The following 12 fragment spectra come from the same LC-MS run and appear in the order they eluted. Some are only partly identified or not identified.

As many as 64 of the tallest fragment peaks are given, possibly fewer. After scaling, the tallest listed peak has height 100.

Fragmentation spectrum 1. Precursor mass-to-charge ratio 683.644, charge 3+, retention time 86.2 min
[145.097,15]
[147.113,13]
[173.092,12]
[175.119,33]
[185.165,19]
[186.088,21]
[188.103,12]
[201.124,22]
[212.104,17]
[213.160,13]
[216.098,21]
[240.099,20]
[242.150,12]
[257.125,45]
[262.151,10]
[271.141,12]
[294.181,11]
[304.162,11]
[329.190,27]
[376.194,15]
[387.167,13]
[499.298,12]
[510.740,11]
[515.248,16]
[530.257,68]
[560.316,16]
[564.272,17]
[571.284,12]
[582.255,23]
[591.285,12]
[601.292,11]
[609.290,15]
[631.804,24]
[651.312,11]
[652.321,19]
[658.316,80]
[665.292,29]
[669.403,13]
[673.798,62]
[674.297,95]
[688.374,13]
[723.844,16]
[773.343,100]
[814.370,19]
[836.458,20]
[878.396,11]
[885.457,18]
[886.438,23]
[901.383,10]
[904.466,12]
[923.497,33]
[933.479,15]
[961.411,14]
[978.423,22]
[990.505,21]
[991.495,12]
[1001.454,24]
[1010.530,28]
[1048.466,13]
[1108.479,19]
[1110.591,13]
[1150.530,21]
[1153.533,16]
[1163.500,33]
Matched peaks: y1 (175.119); b2 (186.088); b3-NH3 (240.099); b3 (257.125); y2 (304.162); y4 (530.257); b5 (571.284); b10²⁺ (582.255); y5 (601.292); y6 (658.316); y7 (773.343); b7 (814.370); y9 (1001.454); b9 (1048.466); b10 (1163.500)
Proposed peptides: {"GQAEK[Carbamidomethyl]QDYADIDGAPEER": 0.55, "GQAE[Carbamidomethyl]KQDYADIDGAPEER": 0.15}
These differ only in where the modification sits.

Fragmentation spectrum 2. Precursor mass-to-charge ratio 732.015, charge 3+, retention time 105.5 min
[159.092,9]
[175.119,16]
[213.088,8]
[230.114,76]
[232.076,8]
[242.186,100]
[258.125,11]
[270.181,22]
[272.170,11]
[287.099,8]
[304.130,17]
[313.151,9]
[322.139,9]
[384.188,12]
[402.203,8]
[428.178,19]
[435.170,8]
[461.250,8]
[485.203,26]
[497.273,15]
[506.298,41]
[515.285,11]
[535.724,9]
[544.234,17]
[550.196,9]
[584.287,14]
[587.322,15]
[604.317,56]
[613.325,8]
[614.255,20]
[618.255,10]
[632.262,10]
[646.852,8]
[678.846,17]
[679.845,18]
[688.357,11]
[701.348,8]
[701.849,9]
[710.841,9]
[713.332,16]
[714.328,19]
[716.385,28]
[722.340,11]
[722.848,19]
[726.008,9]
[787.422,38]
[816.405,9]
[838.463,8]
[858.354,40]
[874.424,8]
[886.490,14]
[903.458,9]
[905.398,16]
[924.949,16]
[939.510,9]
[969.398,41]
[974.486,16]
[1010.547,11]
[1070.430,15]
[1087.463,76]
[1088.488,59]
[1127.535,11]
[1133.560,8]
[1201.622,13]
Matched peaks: nothing assigned
Proposed peptides: none found

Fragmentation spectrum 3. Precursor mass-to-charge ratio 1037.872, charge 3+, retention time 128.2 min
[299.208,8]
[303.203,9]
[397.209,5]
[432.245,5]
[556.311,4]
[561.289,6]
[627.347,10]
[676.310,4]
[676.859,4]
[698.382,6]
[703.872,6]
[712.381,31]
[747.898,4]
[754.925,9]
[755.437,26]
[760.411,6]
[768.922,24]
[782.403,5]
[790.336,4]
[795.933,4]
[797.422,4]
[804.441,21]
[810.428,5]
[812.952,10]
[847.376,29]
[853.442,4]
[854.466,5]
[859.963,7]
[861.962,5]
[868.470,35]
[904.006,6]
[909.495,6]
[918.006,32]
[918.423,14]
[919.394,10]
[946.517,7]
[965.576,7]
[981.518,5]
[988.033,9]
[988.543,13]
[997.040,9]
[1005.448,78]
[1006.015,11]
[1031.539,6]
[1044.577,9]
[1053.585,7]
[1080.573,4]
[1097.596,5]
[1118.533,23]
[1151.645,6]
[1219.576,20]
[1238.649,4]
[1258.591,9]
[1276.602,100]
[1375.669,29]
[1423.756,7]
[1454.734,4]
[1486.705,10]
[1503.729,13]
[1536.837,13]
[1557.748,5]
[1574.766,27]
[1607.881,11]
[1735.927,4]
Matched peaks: y3 (303.203); int PIAD (397.209); y4 (432.245); y5 (561.289); y6 (676.310); b13-H2O²⁺ (703.872); b14-H2O²⁺ (760.411); b15-H2O²⁺ (795.933); y8 (847.376); b16-H2O²⁺ (859.963); b17-H2O²⁺ (909.495); y9 (918.423); y10 (1005.448); b21²⁺ (1097.596); y11 (1118.533); y12 (1219.576); y13-H2O (1258.591); y13 (1276.602); y14 (1375.669); b28²⁺ (1454.734); y15-NH3 (1486.705); y15 (1503.729); y16-NH3 (1557.748); y16 (1574.766)
Proposed peptides: {"IKEQAK[Carboxymethyl]PIADSNAIAQVGTISAGNDEEVGK": 0.15, "IK[Carboxymethyl]EQAKPIADSNAIAQVGTISAGNDEEVGK": 0.15}
These differ only in where the modification sits.

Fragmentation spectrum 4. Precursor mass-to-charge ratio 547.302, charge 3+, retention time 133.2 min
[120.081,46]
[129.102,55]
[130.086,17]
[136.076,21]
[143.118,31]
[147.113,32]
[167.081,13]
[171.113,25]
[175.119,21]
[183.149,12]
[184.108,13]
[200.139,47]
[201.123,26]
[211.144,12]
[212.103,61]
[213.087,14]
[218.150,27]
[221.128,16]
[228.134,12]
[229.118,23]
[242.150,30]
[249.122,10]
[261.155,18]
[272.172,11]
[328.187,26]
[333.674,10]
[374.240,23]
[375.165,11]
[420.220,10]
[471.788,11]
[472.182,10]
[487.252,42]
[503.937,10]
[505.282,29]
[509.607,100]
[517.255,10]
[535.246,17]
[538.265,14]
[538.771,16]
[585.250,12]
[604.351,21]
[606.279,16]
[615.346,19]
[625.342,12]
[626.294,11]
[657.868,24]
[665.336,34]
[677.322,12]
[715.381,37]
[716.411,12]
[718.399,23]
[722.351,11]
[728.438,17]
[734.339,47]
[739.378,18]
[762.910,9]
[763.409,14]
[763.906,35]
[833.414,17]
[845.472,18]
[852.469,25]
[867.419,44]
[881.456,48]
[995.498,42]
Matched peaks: F immonium (120.081); a2 (143.118); b2 (171.113); y1 (175.119); b3 (242.150); y12²⁺ (625.342); y15²⁺ (762.910); y15²⁺+i (763.409); y15²⁺+2i (763.906)
Proposed peptides: {"LGAFALAHNGNLVNAR via the M+2 peak": 0.25}

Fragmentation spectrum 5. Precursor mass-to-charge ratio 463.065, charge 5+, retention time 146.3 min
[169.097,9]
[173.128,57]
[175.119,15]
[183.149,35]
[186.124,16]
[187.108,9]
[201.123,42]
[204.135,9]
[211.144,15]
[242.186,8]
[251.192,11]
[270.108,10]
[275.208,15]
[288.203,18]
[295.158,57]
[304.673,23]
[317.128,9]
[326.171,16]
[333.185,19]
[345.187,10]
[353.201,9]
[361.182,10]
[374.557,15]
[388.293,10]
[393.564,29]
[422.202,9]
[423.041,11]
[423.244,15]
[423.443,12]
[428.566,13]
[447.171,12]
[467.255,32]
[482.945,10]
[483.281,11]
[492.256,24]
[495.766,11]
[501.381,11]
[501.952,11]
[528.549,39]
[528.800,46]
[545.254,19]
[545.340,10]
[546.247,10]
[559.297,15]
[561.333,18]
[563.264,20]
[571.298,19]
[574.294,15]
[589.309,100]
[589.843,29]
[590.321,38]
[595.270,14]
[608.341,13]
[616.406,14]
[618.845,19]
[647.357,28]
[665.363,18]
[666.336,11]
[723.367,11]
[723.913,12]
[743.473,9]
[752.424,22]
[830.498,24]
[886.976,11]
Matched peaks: a2 (173.128); b2 (201.123); y4²⁺ (251.192); int PGD (270.108); y2 (275.208); int DPI (326.171); y3 (388.293); y9³⁺ (393.564); y18⁵⁺ (423.041); y18⁵⁺+i (423.244); y18⁵⁺+2i (423.443); y4 (501.381); y12³⁺ (501.952); y14³⁺ (559.297); y9²⁺ (589.843); int PGDPID (595.270); int PIKPGD (608.341); y5 (616.406); y10²⁺ (647.357); y12²⁺ (752.424); y7 (830.498); y15²⁺ (886.976)
Proposed peptides: {"LSPIKPGDPIDYK[Carbamidomethyl]DVDLLKK": 0.45, "LSPIKPGDPID[Carbamidomethyl]YKDVDLLKK": 0.10, "LSPIKPGD[Carbamidomethyl]PIDYKDVDLLKK": 0.10}
These differ only in where the modification sits.

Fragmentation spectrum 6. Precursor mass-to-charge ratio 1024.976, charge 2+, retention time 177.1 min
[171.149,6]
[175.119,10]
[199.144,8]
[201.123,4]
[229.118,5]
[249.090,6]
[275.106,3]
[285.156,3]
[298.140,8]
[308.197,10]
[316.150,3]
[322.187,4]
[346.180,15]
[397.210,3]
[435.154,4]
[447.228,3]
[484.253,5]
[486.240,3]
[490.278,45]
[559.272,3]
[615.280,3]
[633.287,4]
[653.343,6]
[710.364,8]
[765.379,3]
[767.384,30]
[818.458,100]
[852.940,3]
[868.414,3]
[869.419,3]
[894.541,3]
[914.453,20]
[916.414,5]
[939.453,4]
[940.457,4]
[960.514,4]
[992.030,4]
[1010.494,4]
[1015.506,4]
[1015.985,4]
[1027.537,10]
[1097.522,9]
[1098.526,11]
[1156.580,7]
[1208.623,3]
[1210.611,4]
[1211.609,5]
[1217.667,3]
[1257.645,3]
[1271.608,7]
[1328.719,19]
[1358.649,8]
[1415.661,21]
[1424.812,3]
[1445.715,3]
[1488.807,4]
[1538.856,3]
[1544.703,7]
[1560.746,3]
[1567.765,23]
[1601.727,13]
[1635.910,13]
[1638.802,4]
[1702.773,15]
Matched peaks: a2 (171.149); y1 (175.119); b2 (199.144); int M[Oxidation]T (249.090); y2 (322.187); b3 (346.180); int M[Oxidation]TGE (435.154); b4 (447.228); b5-H2O (486.240); y4 (490.278); b6-H2O (615.280); b6 (633.287); y5 (653.343); y6 (710.364); y7 (767.384); y8 (914.453); y9 (1027.537); y10 (1156.580); y11 (1271.608); y12 (1358.649); y13 (1415.661); y14 (1544.703); y15 (1601.727); y16 (1702.773)
Proposed peptides: {"VVM[Oxidation]TGEGSDELFGGYPAFR via the M+1 peak": 0.99}

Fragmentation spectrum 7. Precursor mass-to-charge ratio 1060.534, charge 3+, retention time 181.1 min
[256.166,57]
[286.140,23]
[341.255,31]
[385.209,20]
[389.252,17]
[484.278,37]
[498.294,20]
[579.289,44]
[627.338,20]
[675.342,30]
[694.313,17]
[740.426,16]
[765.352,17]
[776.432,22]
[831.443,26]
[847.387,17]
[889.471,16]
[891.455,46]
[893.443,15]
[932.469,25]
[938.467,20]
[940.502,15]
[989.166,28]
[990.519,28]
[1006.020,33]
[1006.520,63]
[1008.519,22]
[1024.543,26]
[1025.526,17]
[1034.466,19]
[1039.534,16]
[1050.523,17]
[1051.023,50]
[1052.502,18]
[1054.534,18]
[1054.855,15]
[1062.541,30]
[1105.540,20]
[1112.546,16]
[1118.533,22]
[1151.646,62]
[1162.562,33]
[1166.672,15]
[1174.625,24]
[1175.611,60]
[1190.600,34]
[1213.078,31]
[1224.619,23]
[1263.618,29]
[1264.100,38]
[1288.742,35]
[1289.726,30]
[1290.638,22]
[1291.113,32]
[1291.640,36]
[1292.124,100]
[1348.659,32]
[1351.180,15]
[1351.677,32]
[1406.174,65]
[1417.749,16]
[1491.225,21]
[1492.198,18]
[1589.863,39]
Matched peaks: b3 (256.166); int GID (286.140); int VGID (385.209); b5 (484.278); y5 (579.289); y6 (694.313); y7 (765.352); y18²⁺ (932.469); b11-H2O (1039.534); precursor-H2O³⁺ (1054.534); precursor-NH3³⁺ (1054.855); y21²⁺ (1105.540); y22²⁺ (1162.562); y11 (1175.611); y23²⁺ (1213.078); y24²⁺ (1263.618); y25²⁺ (1292.124); y26²⁺ (1348.659); y27²⁺ (1406.174); y14 (1417.749); y29²⁺ (1491.225)
Proposed peptides: {"VVGIDLGTTNSC[Carbamidomethyl]VSVMEGGKPTVIAN[Deamidated]AEGFR": 0.99}

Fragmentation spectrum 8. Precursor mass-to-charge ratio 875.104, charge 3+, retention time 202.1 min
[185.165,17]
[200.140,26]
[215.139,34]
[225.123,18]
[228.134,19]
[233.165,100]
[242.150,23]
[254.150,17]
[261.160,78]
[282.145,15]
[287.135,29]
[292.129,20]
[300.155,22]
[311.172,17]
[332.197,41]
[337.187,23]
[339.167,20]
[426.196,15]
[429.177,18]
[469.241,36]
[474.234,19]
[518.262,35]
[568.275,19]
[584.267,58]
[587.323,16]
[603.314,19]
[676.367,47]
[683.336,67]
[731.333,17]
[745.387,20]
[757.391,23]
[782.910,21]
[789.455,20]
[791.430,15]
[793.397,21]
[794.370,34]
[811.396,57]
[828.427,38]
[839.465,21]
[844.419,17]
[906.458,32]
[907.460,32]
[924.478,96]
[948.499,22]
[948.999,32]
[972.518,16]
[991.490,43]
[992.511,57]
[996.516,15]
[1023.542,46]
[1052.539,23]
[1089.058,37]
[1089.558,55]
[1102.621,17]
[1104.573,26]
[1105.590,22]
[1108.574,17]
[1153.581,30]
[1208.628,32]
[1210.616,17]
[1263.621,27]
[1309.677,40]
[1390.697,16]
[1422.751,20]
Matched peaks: a2 (215.139); b2-H2O (225.123); b3-H2O (282.145); b3 (300.155); b4-H2O (429.177); y11-NH3²⁺ (518.262); y8 (791.430); y11 (1052.539); y20²⁺ (1089.058); y20²⁺+i (1089.558); y12 (1153.581)
Proposed peptides: {"ELGM[Oxidation]PIIMH[Carbamidomethyl]DFITGGFTANTGLSK": 0.25, "ELGM[Oxidation]PIIMHD[Carbamidomethyl]FITGGFTANTGLSK": 0.05}
These differ only in where the modification sits.

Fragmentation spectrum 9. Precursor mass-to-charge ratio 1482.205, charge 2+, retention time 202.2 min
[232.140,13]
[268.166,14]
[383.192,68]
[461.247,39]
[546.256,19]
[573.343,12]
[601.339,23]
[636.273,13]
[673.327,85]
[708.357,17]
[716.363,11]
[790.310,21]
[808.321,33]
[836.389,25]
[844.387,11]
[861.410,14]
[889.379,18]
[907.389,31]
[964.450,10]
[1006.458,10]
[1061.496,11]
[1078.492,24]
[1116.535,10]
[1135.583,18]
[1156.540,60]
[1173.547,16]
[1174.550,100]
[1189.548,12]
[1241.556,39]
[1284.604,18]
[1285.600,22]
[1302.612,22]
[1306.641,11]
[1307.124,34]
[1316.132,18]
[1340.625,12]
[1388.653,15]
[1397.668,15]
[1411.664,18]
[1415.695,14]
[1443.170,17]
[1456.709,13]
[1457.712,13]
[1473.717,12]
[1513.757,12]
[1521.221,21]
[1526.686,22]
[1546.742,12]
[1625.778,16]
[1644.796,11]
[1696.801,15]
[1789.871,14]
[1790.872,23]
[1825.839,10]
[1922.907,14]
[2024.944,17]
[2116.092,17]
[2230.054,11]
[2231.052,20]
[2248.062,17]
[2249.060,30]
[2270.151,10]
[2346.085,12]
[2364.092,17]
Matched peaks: int PAV (268.166); int PAVD (383.192); a6 (573.343); b6 (601.339); b7 (716.363); y9 (1061.496); y10-H2O (1156.540); y21-NH3²⁺ (1173.547); y10 (1174.550); y11-H2O (1284.604); y11-H2O+i (1285.600); y11 (1302.612); y24-NH3²⁺ (1307.124); y25-NH3²⁺ (1388.653); y12 (1415.695); y13 (1546.742); b17 (1789.871); b17+i (1790.872); y17 (1922.907); y20-H2O (2230.054); y20-NH3 (2231.052); y20 (2248.062); y20+i (2249.060)
Proposed peptides: {"GIYPAVDPLDSTSTMLQP[Oxidation]AVVGDEH[Oxidation]YR": 0.40}

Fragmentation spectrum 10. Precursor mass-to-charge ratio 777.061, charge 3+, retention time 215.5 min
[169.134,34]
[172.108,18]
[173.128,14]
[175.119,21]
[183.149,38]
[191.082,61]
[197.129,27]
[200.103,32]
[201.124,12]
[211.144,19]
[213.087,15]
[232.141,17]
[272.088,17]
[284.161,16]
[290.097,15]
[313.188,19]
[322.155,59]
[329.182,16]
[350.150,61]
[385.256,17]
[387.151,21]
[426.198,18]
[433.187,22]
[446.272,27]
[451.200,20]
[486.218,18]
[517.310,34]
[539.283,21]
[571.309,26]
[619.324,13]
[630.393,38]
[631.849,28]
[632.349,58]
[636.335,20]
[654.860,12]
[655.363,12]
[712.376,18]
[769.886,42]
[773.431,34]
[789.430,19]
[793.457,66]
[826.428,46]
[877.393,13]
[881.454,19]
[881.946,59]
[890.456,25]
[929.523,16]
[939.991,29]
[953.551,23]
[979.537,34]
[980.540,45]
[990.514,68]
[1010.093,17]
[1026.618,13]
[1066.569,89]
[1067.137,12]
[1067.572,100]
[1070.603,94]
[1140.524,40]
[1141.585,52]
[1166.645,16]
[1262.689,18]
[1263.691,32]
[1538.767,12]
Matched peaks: y1 (175.119); a2 (322.155); int TVQ (329.182); b2 (350.150); b3-H2O (433.187); b3 (451.200); y5 (619.324); y12²⁺ (654.860); y12²⁺+i (655.363); y13²⁺ (712.376); y14²⁺ (769.886); y7 (789.430); y15²⁺ (826.428); y16-H2O²⁺ (881.454); y16-NH3²⁺ (881.946); y16²⁺ (890.456); y17²⁺ (939.991); y18²⁺ (990.514); y10 (1070.603); y14 (1538.767)
Proposed peptides: {"YWTVQLN[Deamidated]DTHPAIAVAELMR": 0.99}

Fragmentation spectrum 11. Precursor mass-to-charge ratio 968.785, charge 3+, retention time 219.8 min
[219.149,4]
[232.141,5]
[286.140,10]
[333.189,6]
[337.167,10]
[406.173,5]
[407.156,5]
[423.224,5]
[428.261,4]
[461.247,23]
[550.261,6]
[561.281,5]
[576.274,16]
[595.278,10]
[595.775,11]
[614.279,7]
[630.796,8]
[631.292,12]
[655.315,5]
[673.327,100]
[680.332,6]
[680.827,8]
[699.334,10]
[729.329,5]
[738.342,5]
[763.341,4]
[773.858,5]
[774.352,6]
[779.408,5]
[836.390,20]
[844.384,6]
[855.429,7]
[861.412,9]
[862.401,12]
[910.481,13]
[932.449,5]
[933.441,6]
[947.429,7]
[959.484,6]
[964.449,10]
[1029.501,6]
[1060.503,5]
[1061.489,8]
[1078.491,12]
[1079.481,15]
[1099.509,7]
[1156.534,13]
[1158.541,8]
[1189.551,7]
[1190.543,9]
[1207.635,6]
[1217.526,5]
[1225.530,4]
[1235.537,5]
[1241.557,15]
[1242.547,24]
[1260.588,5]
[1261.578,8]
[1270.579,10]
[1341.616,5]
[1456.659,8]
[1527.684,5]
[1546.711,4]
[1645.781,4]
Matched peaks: a2 (219.149); y3 (423.224); y9²⁺ (550.261); y5 (699.334); y7 (855.429); y9 (1099.509); y10 (1156.534); b11-H2O (1217.526); b11 (1235.537); y11 (1270.579); y12 (1456.659)
Proposed peptides: {"VFQDALGDC[Carbamidomethyl]QTVIWNGPM[Oxidation]GVFEFEK via the M+1 peak": 0.85}

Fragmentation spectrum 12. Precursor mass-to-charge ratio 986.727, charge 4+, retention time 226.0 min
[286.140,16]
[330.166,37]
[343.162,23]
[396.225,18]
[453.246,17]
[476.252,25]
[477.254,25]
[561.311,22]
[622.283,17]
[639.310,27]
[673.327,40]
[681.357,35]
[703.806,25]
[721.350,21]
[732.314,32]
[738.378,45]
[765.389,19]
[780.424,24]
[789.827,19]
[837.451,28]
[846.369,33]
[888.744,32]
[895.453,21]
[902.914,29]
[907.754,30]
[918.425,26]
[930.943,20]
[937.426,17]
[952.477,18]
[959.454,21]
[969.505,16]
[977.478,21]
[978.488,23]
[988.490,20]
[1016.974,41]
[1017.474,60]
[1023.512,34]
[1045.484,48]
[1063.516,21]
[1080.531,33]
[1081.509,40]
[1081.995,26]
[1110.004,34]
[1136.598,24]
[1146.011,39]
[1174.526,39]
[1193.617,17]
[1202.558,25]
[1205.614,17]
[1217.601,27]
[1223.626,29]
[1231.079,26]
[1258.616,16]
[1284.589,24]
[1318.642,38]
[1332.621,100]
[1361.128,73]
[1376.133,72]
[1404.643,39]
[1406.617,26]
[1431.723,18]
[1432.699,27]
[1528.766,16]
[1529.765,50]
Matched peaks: int AVD (286.140); int VDQ (343.162); b5 (396.225); y4 (561.311); b8 (681.357); y11²⁺ (703.806); y12²⁺ (732.314); b9 (780.424); y13²⁺ (789.827); y14²⁺ (846.369); b10 (895.453); y15²⁺ (902.914); y23³⁺ (907.754); y16²⁺ (959.454); y17²⁺ (1016.974); y17²⁺+i (1017.474); b11 (1023.512); y18²⁺ (1045.484); y19²⁺ (1110.004); b12 (1136.598); y20²⁺ (1174.526); b13-H2O (1205.614); b13 (1223.626); y21²⁺ (1231.079); y23²⁺ (1361.128); y24²⁺ (1404.643); y11 (1406.617)
Proposed peptides: {"AGPAVDAVVDQISPYLEEGDLLIDGGNSDYH[Carbamidomethyl]DTERR": 0.45, "AGPAVDAVVDQISPYLEEGDLLIDGGNSD[Carbamidomethyl]YHDTERR": 0.10, "AGPAVDAVVDQISPYLEEGDLLIDGGNSDYHD[Carbamidomethyl]TERR": 0.10}
These differ only in where the modification sits.

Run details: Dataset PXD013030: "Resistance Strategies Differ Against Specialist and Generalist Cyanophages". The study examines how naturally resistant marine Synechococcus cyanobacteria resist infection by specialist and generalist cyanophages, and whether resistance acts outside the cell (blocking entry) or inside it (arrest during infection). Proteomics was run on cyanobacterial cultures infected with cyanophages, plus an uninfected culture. Recorded for this sample: organism: Synechococcus; treatment: cyanophage infection. Digested with trypsin. Fragmentation by HCD; spectra measured on Q Exactive.